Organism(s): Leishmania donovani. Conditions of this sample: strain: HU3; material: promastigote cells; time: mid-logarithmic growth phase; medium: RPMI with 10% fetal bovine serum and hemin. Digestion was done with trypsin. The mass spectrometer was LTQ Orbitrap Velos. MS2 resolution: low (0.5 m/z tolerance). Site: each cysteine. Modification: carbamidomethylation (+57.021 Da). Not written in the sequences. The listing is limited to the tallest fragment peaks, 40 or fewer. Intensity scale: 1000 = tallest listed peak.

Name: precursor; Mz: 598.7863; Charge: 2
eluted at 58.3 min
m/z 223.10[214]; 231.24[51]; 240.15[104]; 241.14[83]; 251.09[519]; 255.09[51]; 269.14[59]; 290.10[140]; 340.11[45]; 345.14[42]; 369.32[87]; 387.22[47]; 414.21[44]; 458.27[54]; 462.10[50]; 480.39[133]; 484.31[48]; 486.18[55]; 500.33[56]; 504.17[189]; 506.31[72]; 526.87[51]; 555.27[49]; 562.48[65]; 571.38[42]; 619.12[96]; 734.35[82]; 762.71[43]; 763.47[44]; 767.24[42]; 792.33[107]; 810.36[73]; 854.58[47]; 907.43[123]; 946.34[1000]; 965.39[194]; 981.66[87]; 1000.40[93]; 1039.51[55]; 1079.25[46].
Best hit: HLPDDITDDR, almost certain
Modified residues: none
Formula: C49H77N15O20
Precursor error: +9.3 ppm
Share of listed intensity explained: 54%
Bond coverage: 6 of 9
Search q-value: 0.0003
Observed mass: 1195.558 Da
Fragment annotation: 290.10 is y2 +DR | 506.31 is y4 +TD | 619.12 is y5 +I | 734.35 is y6 +D | 946.34 is y8 +PD | 251.09 is b2 +HL | 792.33 is b7 | 907.43 is b8 +D | 387.22 is y3-H2O | 223.10 is a2